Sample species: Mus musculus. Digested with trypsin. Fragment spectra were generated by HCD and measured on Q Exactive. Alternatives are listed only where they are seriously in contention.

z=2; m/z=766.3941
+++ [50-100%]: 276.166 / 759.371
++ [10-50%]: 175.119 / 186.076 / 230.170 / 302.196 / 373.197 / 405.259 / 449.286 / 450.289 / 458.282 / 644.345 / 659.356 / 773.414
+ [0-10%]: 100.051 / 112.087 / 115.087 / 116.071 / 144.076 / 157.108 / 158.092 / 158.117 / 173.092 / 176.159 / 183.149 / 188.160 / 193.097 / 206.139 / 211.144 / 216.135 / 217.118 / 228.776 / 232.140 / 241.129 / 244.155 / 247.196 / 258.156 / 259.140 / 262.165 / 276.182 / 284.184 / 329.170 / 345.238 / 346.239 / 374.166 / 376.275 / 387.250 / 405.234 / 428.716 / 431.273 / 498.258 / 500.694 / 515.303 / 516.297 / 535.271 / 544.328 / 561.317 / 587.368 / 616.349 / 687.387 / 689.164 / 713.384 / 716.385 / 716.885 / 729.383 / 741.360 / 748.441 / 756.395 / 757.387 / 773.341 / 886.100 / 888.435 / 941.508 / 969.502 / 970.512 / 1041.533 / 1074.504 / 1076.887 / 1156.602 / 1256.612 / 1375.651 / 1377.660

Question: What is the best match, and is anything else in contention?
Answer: [TMT6plex]-K[Succinyl]GEDPLATDTR
ID confidence: good, 90%

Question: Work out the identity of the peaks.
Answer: R-NH3 immonium = 112.087; y(1)-H2O+ = 157.108; y(1)-NH3+ = 158.092; int AT = 173.092; y(1)+ = 175.119; int PL-CO = 183.149; int PL = 211.144; whole tag = 230.170; y(2)-H2O+ = 258.156; y(2)-NH3+ = 259.140; y(2)+ = 276.166; y(3)-NH3+ = 374.166; b(5)++ = 428.716; b(1)+ = 458.282; int PLATD = 498.258; b(2)+ = 515.303; a(3)+ = 616.349; b(3)+ = 644.345; b(4)-H2O+ = 741.360; y(7)-NH3+ = 756.395; precursor-H2O++ = 757.387; b(4)+ = 759.371; y(7)+ = 773.414; y(8)+ = 888.435; a(6)+ = 941.508; b(6)+ = 969.502; b(6)+ 13C = 970.512; y(10)+ = 1074.504; b(9)+ = 1256.612